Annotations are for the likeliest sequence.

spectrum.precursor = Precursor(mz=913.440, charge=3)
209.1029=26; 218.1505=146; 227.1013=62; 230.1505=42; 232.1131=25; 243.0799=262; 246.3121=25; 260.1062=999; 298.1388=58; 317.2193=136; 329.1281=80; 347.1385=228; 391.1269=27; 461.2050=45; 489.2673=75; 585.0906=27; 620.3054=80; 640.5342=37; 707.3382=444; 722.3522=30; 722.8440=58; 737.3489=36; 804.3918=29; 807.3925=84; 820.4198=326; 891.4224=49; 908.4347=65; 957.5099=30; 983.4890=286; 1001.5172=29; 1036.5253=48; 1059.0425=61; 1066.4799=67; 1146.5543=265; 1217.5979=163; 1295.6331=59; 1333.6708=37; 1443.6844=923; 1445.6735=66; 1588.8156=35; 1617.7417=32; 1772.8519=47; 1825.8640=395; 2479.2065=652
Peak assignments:
* 218.1505 = y2
* 227.1013 = internal PE
* 230.1505 = internal TK
* 232.1131 = a2
* 243.0799 = b2-NH3
* 260.1062 = b2
* 298.1388 = internal PEA
* 317.2193 = y3
* 329.1281 = b3-H2O
* 347.1385 = b3
* 391.1269 = internal SMGD
* 461.2050 = internal PEAY
* 489.2673 = y5
* 620.3054 = y6
* 707.3382 = y7
* 722.3522 = y13++
* 737.3489 = internal PEAYYI
* 820.4198 = y8
* 957.5099 = y17++
* 983.4890 = y9
* 1066.4799 = b9
* 1146.5543 = y10
* 1217.5979 = y11
* 1295.6331 = b11
* 1443.6844 = y13
* 2479.2065 = y22
First choice: MQSFEDSKITKPEAYYISMGDVAK
P(correct): 0.99
Elemental formula: C121H188N28O40S2; Theoretical neutral mass: 2737.2979 Da; Bond coverage: 14 of 23; Protein match: Large ribosomal subunit protein uL13 (rpl13p, A0A060HEZ5); Residues: 123-146; Organism: Nitrososphaera viennensis; Measured neutral mass: 2737.298 Da; Order not fixed by the main ion series: M1-Q2, F4-S7, K8-I9, T10-K11, P12-E13, G20-D21, A23-K24

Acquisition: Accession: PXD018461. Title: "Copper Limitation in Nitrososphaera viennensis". Sampled organism(s): Nitrososphaera viennensis EN76. Conditions of this sample: strain: EN76; material: cells; treatment: copper limitation (TETA chelator); time: 13 days; extract: TRIzol protein extract. Cleavage enzyme: trypsin. Note that the instrument was Q Exactive Plus. Fragment m/z values are singly charged equivalents where a charge could be assigned, and as recorded otherwise.